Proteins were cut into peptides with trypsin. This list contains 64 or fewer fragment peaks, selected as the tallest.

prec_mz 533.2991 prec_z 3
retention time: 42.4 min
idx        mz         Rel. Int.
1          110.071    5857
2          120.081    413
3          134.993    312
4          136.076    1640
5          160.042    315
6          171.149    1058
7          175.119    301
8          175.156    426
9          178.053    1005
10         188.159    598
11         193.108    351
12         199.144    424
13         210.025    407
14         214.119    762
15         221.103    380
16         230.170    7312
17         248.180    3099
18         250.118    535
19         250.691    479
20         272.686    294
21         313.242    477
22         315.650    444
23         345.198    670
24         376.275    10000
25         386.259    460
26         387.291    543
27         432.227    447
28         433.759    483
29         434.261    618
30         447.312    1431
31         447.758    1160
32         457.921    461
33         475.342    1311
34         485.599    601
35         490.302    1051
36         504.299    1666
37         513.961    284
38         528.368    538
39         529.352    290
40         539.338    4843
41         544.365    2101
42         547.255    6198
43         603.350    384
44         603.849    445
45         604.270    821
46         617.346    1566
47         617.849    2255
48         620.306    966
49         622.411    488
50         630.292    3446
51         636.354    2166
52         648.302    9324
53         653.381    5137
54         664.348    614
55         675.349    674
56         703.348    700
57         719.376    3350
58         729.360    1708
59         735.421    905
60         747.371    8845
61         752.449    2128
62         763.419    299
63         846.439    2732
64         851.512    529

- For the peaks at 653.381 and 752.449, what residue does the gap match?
  The match is valine (V): gap 99.068, residue mass 99.068.

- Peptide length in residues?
  Residues: 10.

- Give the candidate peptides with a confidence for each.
  - (tmt)-DSDTVVVNYK(tmt) - very strong

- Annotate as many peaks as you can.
  136.076 -> Y immonium; 171.149 -> int. VV-CO; 199.144 -> int. VV; 214.119 -> int. VN; 230.170 -> cleaved tag; 345.198 -> b1; 376.275 -> y1; 432.227 -> b2; 539.338 -> y2; 547.255 -> b3; 620.306 -> a4; 630.292 -> b4-H2O; 636.354 -> y3-NH3; 648.302 -> b4; 653.381 -> y3; 719.376 -> a5; 729.360 -> b5-H2O; 735.421 -> y4-NH3; 747.371 -> b5; 752.449 -> y4; 846.439 -> b6; 851.512 -> y5